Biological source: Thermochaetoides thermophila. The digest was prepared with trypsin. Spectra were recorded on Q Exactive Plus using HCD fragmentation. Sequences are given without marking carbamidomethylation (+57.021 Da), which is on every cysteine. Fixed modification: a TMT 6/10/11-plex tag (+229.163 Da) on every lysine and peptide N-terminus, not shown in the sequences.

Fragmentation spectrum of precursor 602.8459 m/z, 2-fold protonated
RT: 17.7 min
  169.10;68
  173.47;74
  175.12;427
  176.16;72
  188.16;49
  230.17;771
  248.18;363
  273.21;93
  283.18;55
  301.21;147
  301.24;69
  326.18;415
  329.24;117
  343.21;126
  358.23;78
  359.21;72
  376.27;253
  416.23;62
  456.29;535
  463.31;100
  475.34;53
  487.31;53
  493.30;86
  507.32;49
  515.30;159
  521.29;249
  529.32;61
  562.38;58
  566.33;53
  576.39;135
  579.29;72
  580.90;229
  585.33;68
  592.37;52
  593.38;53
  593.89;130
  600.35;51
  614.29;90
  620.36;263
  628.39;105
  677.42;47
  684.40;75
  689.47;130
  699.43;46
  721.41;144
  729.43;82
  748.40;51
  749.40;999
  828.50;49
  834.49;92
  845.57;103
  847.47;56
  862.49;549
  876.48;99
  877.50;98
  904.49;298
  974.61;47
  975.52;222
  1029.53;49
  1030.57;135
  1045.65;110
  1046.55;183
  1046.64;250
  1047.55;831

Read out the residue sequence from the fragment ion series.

The 2+ precursor at m/z 602.8459 corresponds to a neutral mass of 1203.677 Da.

y ladder from the C-terminus, baseline water + proton = 19.018:
y1 175.12: +156.10 = R
y3 343.21: +168.09 = tentatively A + P, order unknown
y4 456.29: +113.08 = L/I
y5 585.33: +129.04 = E
y6 684.40: +99.07 = V
y7 847.47: +163.07 = Y
y8 904.49: +57.02 = G
Mass difference, last y ion to MH+: 300.19 = A with the terminal +229.16

b ions: N-terminus first, starting mass one proton (1.007):
b1 301.21: +300.20 = A with the terminal +229.16
b2 358.23: +57.02 = G
b3 521.29: +163.06 = Y
b4 620.36: +99.07 = V
b5 749.40: +129.04 = E
b6 862.49: +113.09 = L/I
b8 1030.57: +168.08 = tentatively A + P, order unknown
What is left from the last b ion to MH+ less water: 156.10 = R

These steps get as far as AGYVEL<gap 168.08>R, leaving the gaps open. Read L as L or I.

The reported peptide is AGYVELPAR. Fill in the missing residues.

The gap of 168.08 is PA, calculated 168.090.
Its calculated mass is 1203.681 Da, and the precursor gives 1203.677.

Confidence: firm, 99%
Peaks accounted for: 175.12 (y1+); 343.21 (y3+); 456.29 (y4+); 585.33 (y5+); 684.40 (y6+); 847.47 (y7+); 904.49 (y8+); 301.21 (b1+); 358.23 (b2+); 521.29 (b3+); 620.36 (b4+); 749.40 (b5+); 862.49 (b6+); 1030.57 (b8+); 326.18 (y3-NH3+); 273.21 (a1+); 493.30 (a3+); 592.37 (a4+); 721.41 (a5+); 834.49 (a6+); 169.10 (internal PA); 230.17 (cleaved tag)
Likely interfering peptide: EGVITVK/2 at m/z 602.39, with 376.27 (y1+); 416.23 (b2+); 475.34 (y2+); 515.30 (b3+); 576.39 (y3+); 628.39 (b4+); 689.47 (y4+); 729.43 (b5+); 828.50 (b6+); 845.57 (y6+)